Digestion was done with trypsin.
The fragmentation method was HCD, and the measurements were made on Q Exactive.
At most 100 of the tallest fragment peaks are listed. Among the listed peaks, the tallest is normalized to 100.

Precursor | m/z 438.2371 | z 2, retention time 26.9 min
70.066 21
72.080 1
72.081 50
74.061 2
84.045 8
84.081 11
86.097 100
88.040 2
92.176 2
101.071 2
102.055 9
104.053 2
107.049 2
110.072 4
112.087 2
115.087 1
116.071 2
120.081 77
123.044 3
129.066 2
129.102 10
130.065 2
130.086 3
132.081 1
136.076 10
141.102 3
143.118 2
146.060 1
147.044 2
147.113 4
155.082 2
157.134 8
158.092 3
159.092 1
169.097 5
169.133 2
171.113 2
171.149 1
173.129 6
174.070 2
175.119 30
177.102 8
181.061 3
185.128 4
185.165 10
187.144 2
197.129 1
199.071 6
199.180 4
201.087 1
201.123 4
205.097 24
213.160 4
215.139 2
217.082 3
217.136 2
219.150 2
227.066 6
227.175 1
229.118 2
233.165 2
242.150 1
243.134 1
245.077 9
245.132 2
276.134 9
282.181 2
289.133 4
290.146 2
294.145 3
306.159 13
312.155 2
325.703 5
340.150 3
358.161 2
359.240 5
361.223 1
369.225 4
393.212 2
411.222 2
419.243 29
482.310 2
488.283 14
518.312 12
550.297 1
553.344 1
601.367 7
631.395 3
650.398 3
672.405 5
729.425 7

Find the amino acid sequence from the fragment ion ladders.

The precursor sits at m/z 438.2371 with charge 2+, so the neutral mass is 874.460 Da.

y series from the C-terminal end, starting value H2O + H+ (19.018):
y1 175.119: +156.101 = R
y2 306.159: +131.040 = M
y3 419.243: +113.084 = L/I
y4 518.312: +99.069 = V
y5 631.395: +113.083 = L/I
What is left from the last y ion to MH+: 244.07 = perhaps D + E, or M(+15.99) + P (order unknown)

b series | from N-terminus | start H+ (1.007):
b2 245.077: +244.070 = perhaps D + E, or M(+15.99) + P (order unknown)
b3 358.161: +113.084 = L/I

From these steps alone: <244.070>LVLMR. Leu and Ile weigh the same, so both are written L.

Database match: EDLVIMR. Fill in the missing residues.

244.070 = ED (calculated 244.070)
The whole peptide comes to 874.458 Da, against 874.460 measured.

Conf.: near certain, 99%
Marked peaks: y1 (175.119); y2 (306.159); y3 (419.243); y4 (518.312); y5 (631.395); b2 (245.077); b3 (358.161); y1-17 (158.092); y2-17 (289.133); b2-18 (227.066); b3-18 (340.150); a1 (102.055); a2 (217.082); internal LV-28 (185.165); internal DL-28 (201.123); internal LV (213.160); internal IM-28 (217.136); internal DL (229.118); internal IM (245.132); imm(V) (72.081); imm(E-18) (84.045); imm(L/I) (86.097); imm(D) (88.040); imm(M) (104.053); imm(R-17) (112.087)
Apparently also in the isolation window: FGAIEALR, charge 2, m/z 438.75; its peaks: b2 (205.097); b3 (276.134); y3 (359.240); y4 (488.283); y5 (601.367); y6 (672.405); y7 (729.425)